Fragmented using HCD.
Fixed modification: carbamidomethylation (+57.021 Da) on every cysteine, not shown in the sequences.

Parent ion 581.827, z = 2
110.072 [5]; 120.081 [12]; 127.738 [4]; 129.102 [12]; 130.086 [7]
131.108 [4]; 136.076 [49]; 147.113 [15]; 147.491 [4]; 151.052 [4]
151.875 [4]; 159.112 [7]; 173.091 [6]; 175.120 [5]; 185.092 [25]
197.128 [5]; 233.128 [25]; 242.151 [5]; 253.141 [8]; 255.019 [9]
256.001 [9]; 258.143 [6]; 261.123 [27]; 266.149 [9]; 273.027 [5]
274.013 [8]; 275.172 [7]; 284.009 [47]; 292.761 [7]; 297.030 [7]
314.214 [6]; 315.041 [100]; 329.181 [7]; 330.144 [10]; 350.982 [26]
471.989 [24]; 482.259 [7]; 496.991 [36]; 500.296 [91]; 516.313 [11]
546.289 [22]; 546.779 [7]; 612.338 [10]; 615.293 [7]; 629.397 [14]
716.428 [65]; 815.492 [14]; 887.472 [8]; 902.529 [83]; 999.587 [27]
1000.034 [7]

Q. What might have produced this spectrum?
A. YPSVSLQIQK (prob. 0.99)

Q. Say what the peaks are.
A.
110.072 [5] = unknown; 120.081 [12] = unknown; 127.738 [4] = unknown; 129.102 [12] = y1-18; 130.086 [7] = y1-17
131.108 [4] = unknown; 136.076 [49] = immonium Y; 147.113 [15] = y1; 147.491 [4] = unknown; 151.052 [4] = unknown
151.875 [4] = unknown; 159.112 [7] = unknown; 173.091 [6] = unknown; 175.120 [5] = unknown; 185.092 [25] = int(PS)
197.128 [5] = unknown; 233.128 [25] = a2; 242.151 [5] = int(LQ); 253.141 [8] = unknown; 255.019 [9] = unknown
256.001 [9] = unknown; 258.143 [6] = y2-17; 261.123 [27] = b2; 266.149 [9] = unknown; 273.027 [5] = unknown
274.013 [8] = unknown; 275.172 [7] = y2; 284.009 [47] = unknown; 292.761 [7] = unknown; 297.030 [7] = unknown
314.214 [6] = unknown; 315.041 [100] = unknown; 329.181 [7] = int(SLQ); 330.144 [10] = b3-18; 350.982 [26] = unknown
471.989 [24] = unknown; 482.259 [7] = unknown; 496.991 [36] = unknown; 500.296 [91] = y9^2+; 516.313 [11] = y4
546.289 [22] = unknown; 546.779 [7] = unknown; 612.338 [10] = int(PSVSLQ); 615.293 [7] = unknown; 629.397 [14] = y5
716.428 [65] = y6; 815.492 [14] = y7; 887.472 [8] = unknown; 902.529 [83] = y8; 999.587 [27] = y9
1000.034 [7] = unknown